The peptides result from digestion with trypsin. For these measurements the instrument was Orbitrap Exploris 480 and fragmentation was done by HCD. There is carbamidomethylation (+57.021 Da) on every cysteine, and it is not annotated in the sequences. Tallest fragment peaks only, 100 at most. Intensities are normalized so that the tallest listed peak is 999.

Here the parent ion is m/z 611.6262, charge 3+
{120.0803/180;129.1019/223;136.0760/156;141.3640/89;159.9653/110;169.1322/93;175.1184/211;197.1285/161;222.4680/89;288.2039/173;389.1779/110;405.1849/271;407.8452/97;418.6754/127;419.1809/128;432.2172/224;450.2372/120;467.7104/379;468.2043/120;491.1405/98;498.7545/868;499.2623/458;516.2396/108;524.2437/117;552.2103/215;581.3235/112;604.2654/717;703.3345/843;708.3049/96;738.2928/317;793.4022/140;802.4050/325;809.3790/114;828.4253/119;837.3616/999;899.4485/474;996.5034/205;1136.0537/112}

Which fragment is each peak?
ion	m/z
y_1	175.1184
y_3	432.2172
y_5	604.2654
y_6	703.3345
y_7	802.4050
y_8	899.4485
y_8^2	450.2372
y_9	996.5034
y_9^2	498.7545
b_5	552.2103
b_6	738.2928
b_7	837.3616
b_7^2	419.1809
b_8^2	467.7104
b_9^2	516.2396
y_14-18^2	793.4022
internal VP-28	169.1322
internal VP	197.1285

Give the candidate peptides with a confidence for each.
NDNAHWVPPVVGDQER (99%)

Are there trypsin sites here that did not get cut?
Missed cleavages: none.